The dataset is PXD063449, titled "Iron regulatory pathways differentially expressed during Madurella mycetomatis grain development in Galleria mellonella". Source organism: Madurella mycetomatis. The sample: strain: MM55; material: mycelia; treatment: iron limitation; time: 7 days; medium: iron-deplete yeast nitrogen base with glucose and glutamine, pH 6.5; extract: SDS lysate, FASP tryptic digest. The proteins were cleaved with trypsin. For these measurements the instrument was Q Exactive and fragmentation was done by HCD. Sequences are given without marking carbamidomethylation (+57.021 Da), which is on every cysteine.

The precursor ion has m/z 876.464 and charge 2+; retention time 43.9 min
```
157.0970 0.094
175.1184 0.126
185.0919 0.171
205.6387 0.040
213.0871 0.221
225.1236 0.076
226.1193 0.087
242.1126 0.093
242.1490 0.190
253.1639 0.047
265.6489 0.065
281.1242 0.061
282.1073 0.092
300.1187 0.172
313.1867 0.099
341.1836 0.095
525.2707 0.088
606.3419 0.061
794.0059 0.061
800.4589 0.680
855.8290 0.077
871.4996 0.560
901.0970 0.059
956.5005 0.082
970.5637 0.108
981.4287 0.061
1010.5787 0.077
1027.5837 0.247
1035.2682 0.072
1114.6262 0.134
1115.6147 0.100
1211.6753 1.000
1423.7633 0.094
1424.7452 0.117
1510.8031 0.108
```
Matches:
#1 LQSPDPSGVAPSNTILR (confidence 99%)
Modified residues: none; Chemical formula: C75H126N22O26; Calculated monoisotopic mass: 1750.9214 Da; Bonds covered: 9 of 16; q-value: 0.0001; Protein: COP9 signalosome complex subunit 6 (MMYC01_203588, A0A175W9P2); Protein positions: 312-328; Observed mass: 1750.913 Da; Residues the ladder does not order: L1-Q2, P4-D5, P11-L16
Labelled peaks:
m/z 157.0970: internal GV
m/z 175.1184: y1
m/z 185.0919: internal SP
m/z 213.0871: internal PD
m/z 225.1236: b2-NH3
m/z 242.1126: internal PSG
m/z 242.1490: b2
m/z 282.1073: internal SPD-H2O
m/z 300.1187: internal SPD
m/z 341.1836: internal PSGV
m/z 606.3419: y12^2
m/z 800.4589: y7
m/z 871.4996: y8
m/z 970.5637: y9
m/z 1010.5787: y10-NH3
m/z 1027.5837: y10
m/z 1114.6262: y11
m/z 1211.6753: y12
m/z 1423.7633: y14
m/z 1510.8031: y15